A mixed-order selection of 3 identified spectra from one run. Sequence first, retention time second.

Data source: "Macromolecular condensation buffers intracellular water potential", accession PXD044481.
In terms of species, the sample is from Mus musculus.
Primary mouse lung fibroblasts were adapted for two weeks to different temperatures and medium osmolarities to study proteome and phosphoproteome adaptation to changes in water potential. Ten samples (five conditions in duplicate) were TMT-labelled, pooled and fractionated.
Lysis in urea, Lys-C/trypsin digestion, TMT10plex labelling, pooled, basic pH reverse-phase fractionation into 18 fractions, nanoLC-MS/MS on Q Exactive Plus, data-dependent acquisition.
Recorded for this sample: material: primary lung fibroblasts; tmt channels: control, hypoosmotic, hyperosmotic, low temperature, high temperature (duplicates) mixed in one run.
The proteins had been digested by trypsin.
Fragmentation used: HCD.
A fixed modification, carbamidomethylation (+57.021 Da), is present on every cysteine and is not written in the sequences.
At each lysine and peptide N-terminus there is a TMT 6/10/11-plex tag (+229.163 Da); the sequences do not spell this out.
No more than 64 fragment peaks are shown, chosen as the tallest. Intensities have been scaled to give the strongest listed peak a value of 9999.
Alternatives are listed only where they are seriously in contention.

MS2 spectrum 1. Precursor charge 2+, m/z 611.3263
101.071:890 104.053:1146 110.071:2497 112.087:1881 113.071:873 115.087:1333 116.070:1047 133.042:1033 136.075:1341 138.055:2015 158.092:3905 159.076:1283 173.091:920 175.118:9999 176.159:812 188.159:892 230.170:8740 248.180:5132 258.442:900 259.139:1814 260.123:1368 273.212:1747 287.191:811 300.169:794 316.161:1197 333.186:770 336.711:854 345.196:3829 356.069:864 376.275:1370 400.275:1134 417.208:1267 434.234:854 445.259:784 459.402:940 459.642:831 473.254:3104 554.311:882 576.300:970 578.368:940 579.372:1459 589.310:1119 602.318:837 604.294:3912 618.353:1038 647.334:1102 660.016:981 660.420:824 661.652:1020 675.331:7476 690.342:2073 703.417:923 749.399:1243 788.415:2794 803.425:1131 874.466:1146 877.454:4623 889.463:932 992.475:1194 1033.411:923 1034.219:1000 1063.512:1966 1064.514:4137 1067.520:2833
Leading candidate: DQMAITGTR (prob. 99%)
Interpreted peaks: 175.118 y1 | 333.186 y3 | 434.234 y4 | 618.353 y6 | 749.399 y7 | 877.454 y8 | 345.196 b1 | 473.254 b2 | 604.294 b3 | 675.331 b4 | 788.415 b5 | 889.463 b6 | 158.092 y1-NH3 | 259.139 y2-NH3 | 316.161 y3-NH3 | 417.208 y4-NH3 | 445.259 a2 | 576.300 a3 | 647.334 a4 | 602.318 parent-H2O²⁺ | 159.076 internal-TG | 260.123 internal-TGT | 101.071 Q immonium | 104.053 M immonium | 112.087 R-NH3 immonium | 230.170 intact tag
RT (min): 57.7

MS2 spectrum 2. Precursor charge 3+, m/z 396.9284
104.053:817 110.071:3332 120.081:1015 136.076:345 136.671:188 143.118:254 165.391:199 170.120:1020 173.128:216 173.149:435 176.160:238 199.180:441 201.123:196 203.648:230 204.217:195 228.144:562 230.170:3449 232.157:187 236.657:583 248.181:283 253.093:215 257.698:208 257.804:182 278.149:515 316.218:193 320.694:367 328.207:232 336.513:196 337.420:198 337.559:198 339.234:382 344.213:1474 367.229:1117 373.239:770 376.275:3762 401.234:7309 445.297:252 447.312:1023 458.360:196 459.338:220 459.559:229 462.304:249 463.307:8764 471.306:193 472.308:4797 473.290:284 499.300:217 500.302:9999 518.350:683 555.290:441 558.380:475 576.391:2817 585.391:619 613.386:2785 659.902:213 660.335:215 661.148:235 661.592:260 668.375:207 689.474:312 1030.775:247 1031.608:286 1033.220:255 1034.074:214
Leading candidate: NGVILSK (prob. 99%)
Interpreted peaks: 376.275 y1 | 463.307 y2 | 232.157 y2²⁺ | 576.391 y3 | 689.474 y4 | 344.213 b1 | 401.234 b2 | 500.302 b3 | 613.386 b4 | 445.297 y2-H2O | 558.380 y3-H2O | 316.218 a1 | 373.239 a2 | 472.308 a3 | 585.391 a4 | 173.128 internal-LS-CO | 201.123 internal-LS | 230.170 intact tag
RT (min): 81.3

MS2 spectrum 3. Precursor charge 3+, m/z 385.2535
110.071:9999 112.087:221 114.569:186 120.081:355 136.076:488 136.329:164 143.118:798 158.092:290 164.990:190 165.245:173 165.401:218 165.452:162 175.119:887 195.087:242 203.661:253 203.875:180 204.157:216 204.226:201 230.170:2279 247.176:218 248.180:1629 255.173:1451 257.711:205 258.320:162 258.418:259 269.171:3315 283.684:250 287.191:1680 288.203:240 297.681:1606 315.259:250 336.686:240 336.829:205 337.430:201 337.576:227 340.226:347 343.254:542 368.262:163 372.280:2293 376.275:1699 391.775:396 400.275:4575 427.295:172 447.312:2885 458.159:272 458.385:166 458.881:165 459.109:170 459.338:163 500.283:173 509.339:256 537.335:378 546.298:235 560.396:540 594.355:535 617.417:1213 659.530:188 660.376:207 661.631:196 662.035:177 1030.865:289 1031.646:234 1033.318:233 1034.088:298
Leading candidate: GIHGLAK (prob. 98%)
Interpreted peaks: 376.275 y1 | 447.312 y2 | 560.396 y3 | 617.417 y4 | 287.191 b1 | 400.275 b2 | 537.335 b3 | 269.171 b3²⁺ | 594.355 b4 | 297.681 b4²⁺ | 372.280 a2 | 509.339 a3 | 195.087 internal-HG | 110.071 H immonium | 230.170 intact tag
RT (min): 66.6